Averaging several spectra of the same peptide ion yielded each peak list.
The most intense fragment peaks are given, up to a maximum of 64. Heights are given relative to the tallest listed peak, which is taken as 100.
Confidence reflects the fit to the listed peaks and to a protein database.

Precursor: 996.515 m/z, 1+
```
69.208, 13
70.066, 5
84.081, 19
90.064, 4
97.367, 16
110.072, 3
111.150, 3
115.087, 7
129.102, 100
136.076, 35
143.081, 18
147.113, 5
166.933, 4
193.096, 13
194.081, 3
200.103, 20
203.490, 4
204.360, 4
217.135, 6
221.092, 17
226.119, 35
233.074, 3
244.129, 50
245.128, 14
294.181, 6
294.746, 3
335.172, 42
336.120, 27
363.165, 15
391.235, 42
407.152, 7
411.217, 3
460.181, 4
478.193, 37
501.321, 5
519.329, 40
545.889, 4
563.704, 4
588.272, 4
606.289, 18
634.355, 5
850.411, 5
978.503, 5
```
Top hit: AAGYDKPFK (0.99)
Elemental formula: C47H69N11O13
Calculated monoisotopic mass: 995.5076 Da
Intensity explained: 84%
Backbone bonds with an ion: 7 of 8
Source protein: ADP-L-glycero-D-manno-heptose-6-epimerase (hldD, P67910)
Residues: 285-293
Stretches of unproven order: none
Fragment matches: 70.066 = immonium P, 84.081 = immonium K-17, 115.087 = a2, 129.102 = y1-18, 136.076 = immonium Y, 143.081 = b2, 147.113 = y1, 193.096 = GY-28 internal, 200.103 = b3, 217.135 = PF-28 internal, 221.092 = GY internal, 244.129 = DK internal, 245.128 = PF internal, 294.181 = y2, 335.172 = a4, 336.120 = GYD internal, 363.165 = b4, 391.235 = y3, 407.152 = AGYD internal, 460.181 = b5-18, 478.193 = b5, 501.321 = y4-18, 519.329 = y4, 588.272 = b6-18, 606.289 = b6, 634.355 = y5, 850.411 = b8, 978.503 = parent-18

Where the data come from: Taxon: Escherichia coli. Tandem mass spectra were obtained by HCD.